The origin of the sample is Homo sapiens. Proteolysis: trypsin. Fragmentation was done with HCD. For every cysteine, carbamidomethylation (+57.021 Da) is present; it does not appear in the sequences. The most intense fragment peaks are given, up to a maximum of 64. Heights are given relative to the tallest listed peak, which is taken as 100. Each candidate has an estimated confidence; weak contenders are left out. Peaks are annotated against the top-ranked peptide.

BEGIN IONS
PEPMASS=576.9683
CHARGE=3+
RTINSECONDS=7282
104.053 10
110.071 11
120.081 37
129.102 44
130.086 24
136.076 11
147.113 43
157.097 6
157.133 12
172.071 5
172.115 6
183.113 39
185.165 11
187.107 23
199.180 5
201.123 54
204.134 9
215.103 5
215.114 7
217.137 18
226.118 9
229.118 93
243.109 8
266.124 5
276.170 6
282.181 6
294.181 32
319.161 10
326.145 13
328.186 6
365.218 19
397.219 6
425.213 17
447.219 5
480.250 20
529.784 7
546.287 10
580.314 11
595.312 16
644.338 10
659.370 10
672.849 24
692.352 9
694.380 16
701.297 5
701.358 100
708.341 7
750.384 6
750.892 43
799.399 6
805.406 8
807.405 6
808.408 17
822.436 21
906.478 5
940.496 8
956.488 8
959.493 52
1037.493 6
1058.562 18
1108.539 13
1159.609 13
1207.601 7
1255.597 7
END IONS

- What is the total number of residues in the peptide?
  17 residues long.

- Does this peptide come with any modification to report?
  None to report.

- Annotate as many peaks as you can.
  immonium H 110.07, immonium F 120.08, y1-H2O 129.10, y1-NH3 130.09, y1 147.11, int VG 157.10, int GGG 172.07, y3++ 183.11, int DV-CO 187.11, a2 201.12, int DV 215.10, b2 229.12, int GGGA 243.11, int HQ 266.12, y2-H2O 276.17, y2 294.18, b3 328.19, y3 365.22, y8++ 480.25, y9++ 529.78, y10++ 580.31, y5 595.31, y12++ 644.34, y13++ 672.85, y14-H2O++ 692.35, y6 694.38, y14++ 701.36, y15++ 750.89, y16-H2O++ 799.40, y7-NH3 805.41, y16++ 808.41, y7 822.44, y8 959.49, y9 1058.56, y10 1159.61

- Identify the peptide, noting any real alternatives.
  LDVGGGATVHQVTEAFK, 0.99

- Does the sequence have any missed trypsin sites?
  No site was missed.

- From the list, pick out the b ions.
  b2 and b3.

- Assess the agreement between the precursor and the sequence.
  Theory gives m/z 576.9687; the error is then -0.7 ppm.